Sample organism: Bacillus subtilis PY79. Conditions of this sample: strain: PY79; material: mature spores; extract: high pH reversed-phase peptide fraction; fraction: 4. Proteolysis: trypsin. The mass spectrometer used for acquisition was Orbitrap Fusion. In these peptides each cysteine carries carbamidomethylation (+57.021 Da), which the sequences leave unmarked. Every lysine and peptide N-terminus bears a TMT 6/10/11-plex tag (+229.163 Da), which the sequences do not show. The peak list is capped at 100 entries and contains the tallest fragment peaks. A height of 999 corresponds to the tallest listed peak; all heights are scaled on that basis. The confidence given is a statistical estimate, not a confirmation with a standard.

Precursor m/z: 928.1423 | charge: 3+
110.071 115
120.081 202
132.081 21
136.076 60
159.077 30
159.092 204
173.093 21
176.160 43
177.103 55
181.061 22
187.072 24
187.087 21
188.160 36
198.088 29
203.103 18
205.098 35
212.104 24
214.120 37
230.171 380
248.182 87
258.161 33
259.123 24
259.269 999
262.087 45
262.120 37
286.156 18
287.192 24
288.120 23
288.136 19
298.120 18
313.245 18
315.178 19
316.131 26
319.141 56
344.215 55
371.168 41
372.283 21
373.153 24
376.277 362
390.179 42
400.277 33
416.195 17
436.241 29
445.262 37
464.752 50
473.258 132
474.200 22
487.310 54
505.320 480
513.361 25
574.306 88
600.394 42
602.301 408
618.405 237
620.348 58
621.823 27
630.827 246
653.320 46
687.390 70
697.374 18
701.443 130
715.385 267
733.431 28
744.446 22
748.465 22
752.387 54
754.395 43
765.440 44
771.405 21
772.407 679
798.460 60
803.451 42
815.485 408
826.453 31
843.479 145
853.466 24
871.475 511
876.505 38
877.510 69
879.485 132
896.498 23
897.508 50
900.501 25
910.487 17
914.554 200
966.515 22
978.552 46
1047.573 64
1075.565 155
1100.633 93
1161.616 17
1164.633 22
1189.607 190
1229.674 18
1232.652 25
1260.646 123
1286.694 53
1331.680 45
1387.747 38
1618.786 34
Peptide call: NEEIGVGFNAATGEWVNM(ox)IEK (confident)
Modifications: oxidation on M18
Formula: C117[13C]8H194N28[15N]2O39S
Monoisotopic mass: 2781.4049 Da
Precursor mass error: +0.1 ppm
Explained intensity: 72%
Species: Bacillus subtilis
Order taken from the database: G7-F8, T12-E14
Peak assignments: imm(F) = 120.081, internal TG = 159.077, imm(W) = 159.092, internal AT = 173.093, internal GF-CO = 177.103, internal GE = 187.072, internal GF = 205.098, internal VN = 214.120, tag ion = 230.171, internal WV-CO = 258.161, internal NM(ox) = 262.087, internal FN = 262.120, internal WV = 286.156, internal TGE = 288.120, internal EW-CO = 288.136, internal EW-H2O = 298.120, internal EW = 316.131, internal GFN = 319.141, b1 = 344.215, internal GEW = 373.153, y1 = 376.277, internal GFNA = 390.179, a2 = 445.262, b2 = 473.258, internal TGEW = 474.200, y2-H2O = 487.310, y2 = 505.320, a3 = 574.306, y3-H2O = 600.394, b3 = 602.301, y3 = 618.405, a4 = 687.390, b4-H2O = 697.374, y4-CH4SO = 701.443, b4 = 715.385, b5-H2O = 754.395, y4 = 765.440, b5 = 772.407, y5-CH4SO = 815.485, a6 = 843.479, b6-H2O = 853.466, b6 = 871.475, y5 = 879.485, b7-H2O = 910.487, y6-CH4SO = 914.554, y6 = 978.552, a8 = 1047.573, b8 = 1075.565, y7-CH4SO = 1100.633, a9 = 1161.616, y7 = 1164.633, b9 = 1189.607, y8-CH4SO = 1229.674, a10 = 1232.652, b10 = 1260.646, y9-CH4SO = 1286.694, b11 = 1331.680, y10-CH4SO = 1387.747, b14 = 1618.786